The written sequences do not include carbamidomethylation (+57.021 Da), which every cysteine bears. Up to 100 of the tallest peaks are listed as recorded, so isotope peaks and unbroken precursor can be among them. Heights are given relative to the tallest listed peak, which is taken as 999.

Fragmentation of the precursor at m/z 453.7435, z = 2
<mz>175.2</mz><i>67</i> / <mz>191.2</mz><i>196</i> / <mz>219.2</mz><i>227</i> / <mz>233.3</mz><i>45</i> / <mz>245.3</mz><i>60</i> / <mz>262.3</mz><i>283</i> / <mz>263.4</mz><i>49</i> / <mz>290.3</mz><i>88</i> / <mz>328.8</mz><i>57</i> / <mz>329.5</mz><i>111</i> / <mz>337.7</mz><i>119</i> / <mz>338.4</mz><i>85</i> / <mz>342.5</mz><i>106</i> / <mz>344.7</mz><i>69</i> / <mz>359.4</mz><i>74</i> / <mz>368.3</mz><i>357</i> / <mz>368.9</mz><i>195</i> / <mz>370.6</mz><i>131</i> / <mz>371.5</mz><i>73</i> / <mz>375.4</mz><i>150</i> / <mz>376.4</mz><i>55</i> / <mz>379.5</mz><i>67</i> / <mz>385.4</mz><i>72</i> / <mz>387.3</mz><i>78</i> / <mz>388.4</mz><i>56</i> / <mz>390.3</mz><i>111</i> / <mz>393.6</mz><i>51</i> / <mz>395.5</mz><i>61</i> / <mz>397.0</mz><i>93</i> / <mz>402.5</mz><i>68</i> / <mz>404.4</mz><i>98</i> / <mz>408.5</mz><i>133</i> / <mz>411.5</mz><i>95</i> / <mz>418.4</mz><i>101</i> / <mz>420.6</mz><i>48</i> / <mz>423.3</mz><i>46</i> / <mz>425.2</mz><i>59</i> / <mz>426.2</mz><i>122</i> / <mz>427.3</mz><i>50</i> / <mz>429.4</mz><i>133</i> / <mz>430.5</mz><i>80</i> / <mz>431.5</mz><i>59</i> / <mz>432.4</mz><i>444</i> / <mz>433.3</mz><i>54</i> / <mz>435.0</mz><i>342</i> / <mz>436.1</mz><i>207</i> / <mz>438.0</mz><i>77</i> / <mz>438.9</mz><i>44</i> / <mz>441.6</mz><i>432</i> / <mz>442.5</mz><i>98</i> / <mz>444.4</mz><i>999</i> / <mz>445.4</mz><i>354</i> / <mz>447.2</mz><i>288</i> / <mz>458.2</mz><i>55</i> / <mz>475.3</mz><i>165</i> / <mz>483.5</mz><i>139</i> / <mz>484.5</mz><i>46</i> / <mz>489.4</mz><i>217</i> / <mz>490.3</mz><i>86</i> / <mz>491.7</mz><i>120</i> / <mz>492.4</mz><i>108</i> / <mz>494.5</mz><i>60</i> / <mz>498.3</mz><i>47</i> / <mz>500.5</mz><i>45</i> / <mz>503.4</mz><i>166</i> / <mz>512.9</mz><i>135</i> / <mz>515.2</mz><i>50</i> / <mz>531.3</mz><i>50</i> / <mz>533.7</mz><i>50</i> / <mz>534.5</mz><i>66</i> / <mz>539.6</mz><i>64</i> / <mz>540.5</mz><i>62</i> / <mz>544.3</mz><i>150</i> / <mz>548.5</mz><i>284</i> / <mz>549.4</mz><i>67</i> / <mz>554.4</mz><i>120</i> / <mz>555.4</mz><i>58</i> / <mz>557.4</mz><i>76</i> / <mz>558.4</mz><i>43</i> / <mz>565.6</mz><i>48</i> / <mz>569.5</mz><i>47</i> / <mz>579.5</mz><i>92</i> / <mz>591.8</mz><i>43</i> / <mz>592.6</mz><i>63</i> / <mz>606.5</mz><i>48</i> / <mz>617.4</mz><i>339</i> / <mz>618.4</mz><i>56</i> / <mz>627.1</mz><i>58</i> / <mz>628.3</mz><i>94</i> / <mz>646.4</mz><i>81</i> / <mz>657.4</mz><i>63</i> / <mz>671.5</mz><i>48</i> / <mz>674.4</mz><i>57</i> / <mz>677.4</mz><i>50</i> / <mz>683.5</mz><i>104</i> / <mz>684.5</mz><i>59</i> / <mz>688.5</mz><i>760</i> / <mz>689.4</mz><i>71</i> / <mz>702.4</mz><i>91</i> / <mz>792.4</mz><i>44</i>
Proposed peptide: AFANAGLSR - 99%
Modifications: none
Calculated mass: 905.4719 Da
Precursor mass error: +0.6 ppm
Explained intensity: 36%
Observed mass: 905.472 Da
Fragment matches: 175.2 (y1); 191.2 (a2); 219.2 (b2); 262.3 (y2 or a3); 290.3 (b3); 375.4 (y3); 376.4 (y3 isotope); 387.3 (b4-NH3); 404.4 (b4); 418.4 (y8++); 432.4 (y4); 433.3 (y4 isotope); 444.4 (parent-H2O++); 458.2 (b5-NH3); 475.3 (b5); 503.4 (y5); 617.4 (y6); 618.4 (y6 isotope); 688.5 (y7); 689.4 (y7 isotope)

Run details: The sample was prepared from Magallana gigas. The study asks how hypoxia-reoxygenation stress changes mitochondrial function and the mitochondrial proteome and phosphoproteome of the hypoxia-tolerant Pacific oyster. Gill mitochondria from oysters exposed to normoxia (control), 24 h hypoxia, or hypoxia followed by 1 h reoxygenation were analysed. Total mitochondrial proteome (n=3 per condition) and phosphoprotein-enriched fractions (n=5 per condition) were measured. Sample details: material: gill mitochondria; extract: phosphoprotein-enriched mitochondrial proteins. The proteins were cleaved with trypsin. The fragment scans are low resolution (about ±0.5 m/z).